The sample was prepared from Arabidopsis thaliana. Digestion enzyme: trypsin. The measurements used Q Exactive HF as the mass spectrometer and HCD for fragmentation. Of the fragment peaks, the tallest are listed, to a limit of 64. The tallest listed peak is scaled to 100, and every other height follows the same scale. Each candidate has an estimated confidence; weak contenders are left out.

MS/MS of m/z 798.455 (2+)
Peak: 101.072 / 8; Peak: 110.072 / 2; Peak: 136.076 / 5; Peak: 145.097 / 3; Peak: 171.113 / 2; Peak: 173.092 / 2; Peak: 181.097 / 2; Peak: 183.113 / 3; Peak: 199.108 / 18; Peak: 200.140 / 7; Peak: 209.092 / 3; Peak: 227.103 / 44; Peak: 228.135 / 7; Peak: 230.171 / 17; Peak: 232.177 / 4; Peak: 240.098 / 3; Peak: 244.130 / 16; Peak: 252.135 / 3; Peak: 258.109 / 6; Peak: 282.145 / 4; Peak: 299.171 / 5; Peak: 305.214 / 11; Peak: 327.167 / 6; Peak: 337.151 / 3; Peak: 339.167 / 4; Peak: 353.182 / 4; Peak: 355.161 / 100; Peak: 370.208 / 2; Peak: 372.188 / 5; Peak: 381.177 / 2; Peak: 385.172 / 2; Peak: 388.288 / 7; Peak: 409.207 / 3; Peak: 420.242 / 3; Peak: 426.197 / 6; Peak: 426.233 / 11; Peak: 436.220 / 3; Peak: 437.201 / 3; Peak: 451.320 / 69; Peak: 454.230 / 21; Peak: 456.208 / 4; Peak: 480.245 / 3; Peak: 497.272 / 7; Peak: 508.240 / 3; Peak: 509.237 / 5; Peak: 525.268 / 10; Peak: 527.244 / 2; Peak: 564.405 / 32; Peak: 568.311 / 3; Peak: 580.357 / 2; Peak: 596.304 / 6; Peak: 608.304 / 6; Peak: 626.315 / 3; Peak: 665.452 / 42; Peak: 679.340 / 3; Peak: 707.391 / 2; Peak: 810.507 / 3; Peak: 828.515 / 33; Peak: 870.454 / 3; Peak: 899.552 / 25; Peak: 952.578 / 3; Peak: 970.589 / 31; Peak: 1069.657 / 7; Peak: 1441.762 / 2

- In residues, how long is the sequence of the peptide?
  The peptide is 12 residues long.

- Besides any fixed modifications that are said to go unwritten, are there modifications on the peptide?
  Yes, specifically a TMTpro tag on K12.

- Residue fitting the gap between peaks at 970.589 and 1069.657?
  The peaks are 99.068 apart, matching valine (V) with residue mass 99.068.

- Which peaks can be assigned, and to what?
  101.072 -> immonium Q, 136.076 -> immonium Y, 145.097 -> a2, 171.113 -> VA internal, 173.092 -> b2, 181.097 -> TP-H2O internal, 199.108 -> TP internal, 200.140 -> QV-CO internal, 209.092 -> PE-H2O internal, 227.103 -> PE internal, 228.135 -> QV internal, 240.098 -> EQ-H2O internal, 252.135 -> b3-H2O, 258.109 -> EQ internal, 299.171 -> QVA internal, 305.214 -> cleaved tag, 337.151 -> PEQ-H2O internal, 355.161 -> PEQ internal, 370.208 -> QVAA internal, 381.177 -> b4-H2O, 451.320 -> y1, 454.230 -> PEQV internal, 456.208 -> TPEQ internal, 509.237 -> b5-H2O, 525.268 -> PEQVA internal, 527.244 -> b5, 564.405 -> y2, 596.304 -> PEQVAA internal, 608.304 -> b6-H2O, 626.315 -> b6, 665.452 -> y3, 679.340 -> b7-H2O, 810.507 -> y4-H2O, 828.515 -> y4, 899.552 -> y5, 952.578 -> y6-H2O, 970.589 -> y6, 1069.657 -> y7

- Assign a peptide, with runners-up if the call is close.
  #1 ATPEQVAAYTLK(tmtpro): confident

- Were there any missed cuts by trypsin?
  Zero.

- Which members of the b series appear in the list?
  b2, b5 and b6.